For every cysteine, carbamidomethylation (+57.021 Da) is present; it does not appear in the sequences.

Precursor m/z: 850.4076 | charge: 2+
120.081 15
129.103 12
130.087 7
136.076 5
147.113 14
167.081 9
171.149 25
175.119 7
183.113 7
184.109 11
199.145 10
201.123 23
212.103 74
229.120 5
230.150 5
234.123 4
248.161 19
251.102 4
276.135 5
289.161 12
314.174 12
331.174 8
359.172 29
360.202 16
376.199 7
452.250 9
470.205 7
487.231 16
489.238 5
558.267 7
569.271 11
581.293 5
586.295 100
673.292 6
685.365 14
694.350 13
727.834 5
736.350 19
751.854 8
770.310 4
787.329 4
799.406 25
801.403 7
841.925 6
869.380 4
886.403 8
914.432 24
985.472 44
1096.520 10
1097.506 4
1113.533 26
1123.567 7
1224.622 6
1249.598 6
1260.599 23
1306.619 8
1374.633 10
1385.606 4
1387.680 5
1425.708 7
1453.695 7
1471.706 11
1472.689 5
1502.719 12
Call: EVPNFQADNVPEAGGR
Match confidence: 0.99
Other contenders: none
Modified residues: none
Formula: C72H110N22O26
Theoretical neutral mass: 1698.7962 Da
Precursor error: +2.6 ppm
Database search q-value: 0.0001
Protein match: Neuropeptide-Like Protein (nlp-39, O17707)
Position in protein: 49-64
Protein's organism: Caenorhabditis elegans
Explained peaks:
  120.08 immonium F
  175.12 y1
  184.11 int PN-CO
  201.12 a2
  212.10 int PN
  229.12 b2
  276.14 int FQ
  289.16 y3
  359.17 int PNF
  360.20 y4
  487.23 int PNFQ
  489.24 y5
  558.27 int PNFQA
  569.27 b5-H2O
  586.30 y6
  673.29 int PNFQAD
  685.37 y7
  727.83 y14-NH3²⁺
  736.35 y14²⁺
  799.41 y8
  914.43 y9
  985.47 y10
  1096.52 b10-H2O
  1097.51 b10-NH3
  1113.53 y11
  1260.60 y12
  1374.63 y13
  1453.70 y14-H2O
  1471.71 y14
Probably mixed in: VVDYTGDRTIEGFTK, 2+, precursor 850.93. Ions: y1 147.11, b2 199.15, y2 248.16, b3 314.17, y4 452.25, y5 581.29, y11 1224.62, y12 1387.68, y13 1502.72

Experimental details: The study's record names Caenorhabditis elegans and Homo sapiens. Proteins were digested with trypsin. Instrument: Q Exactive HF (fragmentation by HCD).